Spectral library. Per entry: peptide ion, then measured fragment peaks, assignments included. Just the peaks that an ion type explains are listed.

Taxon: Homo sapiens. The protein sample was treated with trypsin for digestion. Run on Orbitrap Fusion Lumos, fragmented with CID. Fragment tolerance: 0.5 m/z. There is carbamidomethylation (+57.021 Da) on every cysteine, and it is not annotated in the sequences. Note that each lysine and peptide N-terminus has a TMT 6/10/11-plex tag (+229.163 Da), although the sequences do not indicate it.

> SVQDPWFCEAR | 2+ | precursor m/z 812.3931
• 317.3 <3> (b1)
• 416.3 <3> (b2)
• 544.3 <4> (b3)
• 659.4 <88> (b4)
• 803.7 <5> (p-H2O++)
• 942.7 <3> (b6)
• 965.5 <100> (y7)
• 966.6 <5> (y7 isotope)
• 1089.6 <3> (b7)
• 1208.5 <3> (y9)
• 1378.7 <5> (b9)
• 1449.6 <3> (b10)
ID confidence: very high